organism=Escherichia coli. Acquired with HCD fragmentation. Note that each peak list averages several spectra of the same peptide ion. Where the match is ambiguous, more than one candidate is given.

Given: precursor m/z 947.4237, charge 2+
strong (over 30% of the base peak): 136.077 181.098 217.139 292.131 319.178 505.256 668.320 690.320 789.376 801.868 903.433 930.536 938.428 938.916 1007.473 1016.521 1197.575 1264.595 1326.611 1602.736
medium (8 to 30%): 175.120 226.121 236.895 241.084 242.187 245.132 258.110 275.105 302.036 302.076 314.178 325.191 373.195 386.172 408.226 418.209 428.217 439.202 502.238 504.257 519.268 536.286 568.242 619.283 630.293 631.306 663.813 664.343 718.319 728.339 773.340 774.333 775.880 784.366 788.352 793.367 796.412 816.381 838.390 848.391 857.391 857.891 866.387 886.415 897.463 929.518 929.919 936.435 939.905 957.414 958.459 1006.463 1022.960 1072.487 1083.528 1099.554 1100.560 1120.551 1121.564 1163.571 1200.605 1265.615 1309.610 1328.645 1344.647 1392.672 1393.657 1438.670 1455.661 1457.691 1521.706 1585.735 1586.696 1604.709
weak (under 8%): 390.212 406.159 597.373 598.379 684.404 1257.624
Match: YQFEENGETKYWSGR (near certain, 99%)
Modified residues: none; Theoretical neutral mass: 1892.8329 Da; Backbone bonds with an ion: 11 of 14
Fragment matches:
292.131 b(2)
1602.736 y(13)
136.077 imm. Y
801.868 y(13)(2+)
1197.575 y(10)
505.256 y(4)
668.320 y(5)
1326.611 y(11)
319.178 y(3)
938.916 precursor-NH3(2+)
938.428 precursor-H2O(2+)
1083.528 y(9)
1455.661 y(12)
897.463 y(7)
175.120 y(1)
275.105 b(2)-NH3
796.412 y(6)
439.202 b(3)
857.891 y(14)-NH3(2+) iso1
793.367 y(13)-NH3(2+)
857.391 y(14)-NH3(2+)
788.352 b(12)(2+)
663.813 y(11)(2+)
728.339 y(12)(2+)
568.242 b(4)
406.159 int. FEE